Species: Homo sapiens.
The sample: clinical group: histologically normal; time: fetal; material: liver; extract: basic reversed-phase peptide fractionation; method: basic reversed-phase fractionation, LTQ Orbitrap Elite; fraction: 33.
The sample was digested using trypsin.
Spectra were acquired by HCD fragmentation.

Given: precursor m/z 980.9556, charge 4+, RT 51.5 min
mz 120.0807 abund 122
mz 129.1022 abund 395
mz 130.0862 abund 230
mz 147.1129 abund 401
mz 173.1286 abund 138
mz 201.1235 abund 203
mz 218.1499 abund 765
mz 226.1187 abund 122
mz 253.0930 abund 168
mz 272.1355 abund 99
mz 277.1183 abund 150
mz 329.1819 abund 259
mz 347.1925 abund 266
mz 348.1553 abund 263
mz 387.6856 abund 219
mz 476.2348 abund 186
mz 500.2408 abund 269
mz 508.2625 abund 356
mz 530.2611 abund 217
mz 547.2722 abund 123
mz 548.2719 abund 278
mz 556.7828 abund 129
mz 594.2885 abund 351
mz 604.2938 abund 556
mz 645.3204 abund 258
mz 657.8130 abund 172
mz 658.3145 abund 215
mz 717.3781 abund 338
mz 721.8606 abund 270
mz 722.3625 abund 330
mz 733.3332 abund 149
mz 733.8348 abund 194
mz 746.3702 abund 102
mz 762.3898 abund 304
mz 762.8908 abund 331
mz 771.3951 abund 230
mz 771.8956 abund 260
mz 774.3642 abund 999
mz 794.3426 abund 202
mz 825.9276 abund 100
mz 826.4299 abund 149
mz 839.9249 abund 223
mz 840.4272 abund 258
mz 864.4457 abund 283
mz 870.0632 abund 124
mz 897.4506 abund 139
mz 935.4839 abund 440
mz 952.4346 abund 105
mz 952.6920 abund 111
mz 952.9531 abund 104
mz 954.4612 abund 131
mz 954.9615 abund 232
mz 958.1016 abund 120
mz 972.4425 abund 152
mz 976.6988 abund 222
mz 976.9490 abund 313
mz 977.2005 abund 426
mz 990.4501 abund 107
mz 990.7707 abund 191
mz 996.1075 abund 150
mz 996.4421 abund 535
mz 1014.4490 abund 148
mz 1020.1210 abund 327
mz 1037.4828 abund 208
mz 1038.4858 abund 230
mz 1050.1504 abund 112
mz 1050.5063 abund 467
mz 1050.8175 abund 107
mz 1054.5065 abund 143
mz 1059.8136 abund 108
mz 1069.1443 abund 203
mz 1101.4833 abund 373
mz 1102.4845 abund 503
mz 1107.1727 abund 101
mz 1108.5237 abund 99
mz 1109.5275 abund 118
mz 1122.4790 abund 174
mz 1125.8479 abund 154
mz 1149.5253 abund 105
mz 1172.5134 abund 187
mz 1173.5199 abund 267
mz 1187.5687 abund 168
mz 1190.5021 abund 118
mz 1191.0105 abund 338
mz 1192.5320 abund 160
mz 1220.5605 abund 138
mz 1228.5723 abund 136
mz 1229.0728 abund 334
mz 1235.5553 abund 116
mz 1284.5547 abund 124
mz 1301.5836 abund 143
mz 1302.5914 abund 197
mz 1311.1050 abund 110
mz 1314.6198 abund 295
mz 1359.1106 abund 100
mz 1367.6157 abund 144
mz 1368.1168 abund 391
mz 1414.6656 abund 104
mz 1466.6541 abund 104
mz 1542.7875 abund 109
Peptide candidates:
* DRVHHEPQLSDKVHNDAQSFDYDHDAFLGAEEAK - confident, 99%
PTMs: none
Elemental formula: C169H246N50O59
Calculated monoisotopic mass: 3919.7786 Da
Precursor mass error: +3.7 ppm
Bonds covered: 24 of 33
Source protein: Calumenin (CALU, O43852)
Position in protein: 26-59
Measured neutral mass: 3919.793 Da
Matched peaks: 120.0807 = imm(F), 129.1022 = y1-H2O, 130.0862 = y1-NH3, 147.1129 = y1, 201.1235 = y2-NH3, 218.1499 = y2, 226.1187 = int(PQ), 253.0930 = int(DH), 272.1355 = b2, 329.1819 = y3-H2O, 347.1925 = y3, 387.6856 = b6²⁺, 476.2348 = y4, 500.2408 = b8²⁺, 508.2625 = b4, 547.2722 = y5, 548.2719 = b9-NH3²⁺, 556.7828 = b9²⁺, 594.2885 = y11²⁺, 604.2938 = y6, 645.3204 = b5, 657.8130 = b11²⁺, 658.3145 = b11²⁺ isotope, 717.3781 = y7, 721.8606 = b12²⁺, 722.3625 = b12²⁺ isotope, 733.3332 = y13²⁺, 733.8348 = y13²⁺ isotope, 746.3702 = a6, 762.3898 = b13-H2O²⁺, 762.8908 = b13-H2O²⁺ isotope, 771.3951 = b13²⁺, 771.8956 = b13²⁺ isotope, 774.3642 = b6, 839.9249 = b14²⁺, 840.4272 = b14²⁺ isotope, 864.4457 = y8, 935.4839 = y9, 954.4612 = b16²⁺, 954.9615 = b16²⁺ isotope, 976.6988 = p-NH3⁴⁺, 976.9490 = p-NH3⁴⁺ isotope, 977.2005 = p-NH3⁴⁺ 2nd isotope, 996.1075 = b25³⁺, 1050.5063 = y10, 1187.5687 = y11, 1190.5021 = y21²⁺, 1228.5723 = b21²⁺, 1229.0728 = b21²⁺ isotope, 1301.5836 = b22-NH3²⁺, 1302.5914 = y12, 1314.6198 = b11, 1359.1106 = b23-NH3²⁺, 1367.6157 = b23²⁺, 1368.1168 = b23²⁺ isotope